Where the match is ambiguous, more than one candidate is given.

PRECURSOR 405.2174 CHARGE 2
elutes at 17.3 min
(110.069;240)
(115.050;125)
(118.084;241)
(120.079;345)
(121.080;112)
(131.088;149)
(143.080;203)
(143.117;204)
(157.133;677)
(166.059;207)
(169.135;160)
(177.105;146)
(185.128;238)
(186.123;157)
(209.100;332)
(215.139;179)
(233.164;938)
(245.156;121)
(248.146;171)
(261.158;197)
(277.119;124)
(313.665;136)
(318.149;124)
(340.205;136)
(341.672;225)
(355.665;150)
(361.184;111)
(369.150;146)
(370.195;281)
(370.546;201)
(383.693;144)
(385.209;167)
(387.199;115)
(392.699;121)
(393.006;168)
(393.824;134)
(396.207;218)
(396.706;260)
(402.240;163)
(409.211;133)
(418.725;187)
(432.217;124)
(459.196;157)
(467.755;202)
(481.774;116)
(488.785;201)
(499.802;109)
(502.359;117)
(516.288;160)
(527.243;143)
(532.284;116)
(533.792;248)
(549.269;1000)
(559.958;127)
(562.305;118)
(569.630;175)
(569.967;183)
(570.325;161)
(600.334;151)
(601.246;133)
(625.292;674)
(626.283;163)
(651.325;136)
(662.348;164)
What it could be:
* FISSPMK, probability 80%
* other, probability 20%
Neutral mass: 808.420 Da
Identified fragments: imm. F at 120.079, a2 at 233.164, b2 at 261.158, int ISSP at 385.209, p-18^2 at 396.207, p-17^2 at 396.706, b5 at 532.284, y5 at 549.269, y6 at 662.348

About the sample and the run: The sample was taken from Homo sapiens. Proteolytic enzyme: trypsin. Instrument | 6550 iFunnel Q-TOF LC/MS.